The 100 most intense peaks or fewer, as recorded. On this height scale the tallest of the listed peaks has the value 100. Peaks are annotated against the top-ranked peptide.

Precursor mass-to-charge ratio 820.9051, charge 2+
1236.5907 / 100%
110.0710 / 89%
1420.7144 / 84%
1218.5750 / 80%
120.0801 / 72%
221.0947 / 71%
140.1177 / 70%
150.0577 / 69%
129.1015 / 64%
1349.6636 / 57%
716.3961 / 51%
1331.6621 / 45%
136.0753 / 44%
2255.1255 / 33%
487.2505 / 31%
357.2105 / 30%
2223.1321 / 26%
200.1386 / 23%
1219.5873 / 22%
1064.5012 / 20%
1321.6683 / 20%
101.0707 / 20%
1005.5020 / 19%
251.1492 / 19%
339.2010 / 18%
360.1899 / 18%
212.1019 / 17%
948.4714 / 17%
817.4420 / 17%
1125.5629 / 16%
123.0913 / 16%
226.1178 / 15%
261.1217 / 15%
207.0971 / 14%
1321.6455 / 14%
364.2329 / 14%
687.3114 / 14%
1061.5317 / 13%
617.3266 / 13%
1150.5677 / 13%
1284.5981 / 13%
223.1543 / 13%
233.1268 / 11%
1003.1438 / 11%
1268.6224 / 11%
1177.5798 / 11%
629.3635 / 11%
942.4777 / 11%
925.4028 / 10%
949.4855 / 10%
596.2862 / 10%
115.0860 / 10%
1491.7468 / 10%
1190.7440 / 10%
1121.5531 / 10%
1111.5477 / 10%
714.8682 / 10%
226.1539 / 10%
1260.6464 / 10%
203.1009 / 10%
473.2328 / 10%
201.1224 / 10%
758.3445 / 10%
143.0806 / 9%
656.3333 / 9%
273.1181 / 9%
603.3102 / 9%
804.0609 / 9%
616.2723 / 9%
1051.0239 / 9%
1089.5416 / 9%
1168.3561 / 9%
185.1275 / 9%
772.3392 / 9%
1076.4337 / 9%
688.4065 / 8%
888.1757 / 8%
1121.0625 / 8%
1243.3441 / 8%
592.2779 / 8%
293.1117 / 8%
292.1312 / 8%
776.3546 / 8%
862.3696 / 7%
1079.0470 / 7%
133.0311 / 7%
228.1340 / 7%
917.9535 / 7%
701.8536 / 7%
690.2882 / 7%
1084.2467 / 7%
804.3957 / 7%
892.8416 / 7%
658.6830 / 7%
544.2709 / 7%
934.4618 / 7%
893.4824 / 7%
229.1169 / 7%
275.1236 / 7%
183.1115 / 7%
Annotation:
| m/z | ion |
|---|---|
| 150.06 | y1 +M |
| 221.09 | y2 +A |
| 292.13 | y3 +A |
| 925.40 | y10 |
| 1284.60 | y13 +PYV |
| 357.21 | b3 +DKL |
| 617.33 | b5 +PY |
| 716.40 | b6 +V |
| 817.44 | b7 +T |
| 948.47 | b8 +M |
| 1005.50 | b9 +G |
| 1236.59 | b12 +SGS |
| 1349.66 | b13 +L |
| 1420.71 | b14 +A |
| 1491.75 | b15 +A |
| 226.12 | b2-H2O |
| 339.20 | b3-H2O |
| 1218.58 | b12-H2O |
| 1331.66 | b13-H2O |
| 701.85 | b14-H2O^2 |
| 1321.67 | a13 |
| 115.09 | int. AA-CO |
| 143.08 | int. AA |
| 183.11 | int. VT-H2O |
| 185.13 | int. LA |
| 201.12 | int. VT |
| 233.13 | int. PY-CO |
| 261.12 | int. PY |
| 360.19 | int. PYV |
| 592.28 | int. PYVTM |
| 136.08 | immonium Y |
| 1219.59 | b12-H2O iso1 |
Peptide matches: {"DKLPYVTMGSGSLAAM": 0.99}
PTMs: none; Theoretical neutral mass: 1639.7950 Da; Intensity explained: 47%; Bonds covered: 10 of 15; Protein: Proteasome subunit beta type-7 (PSMB7, Q2TBP0); Residues: 163-178; Organism: Bos taurus; Precursor neutral mass: 1639.796 Da

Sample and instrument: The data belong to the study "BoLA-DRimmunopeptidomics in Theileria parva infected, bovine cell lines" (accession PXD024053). Sample source (organism): Bos taurus. The spectra come from peptides that were not subjected to protease digestion.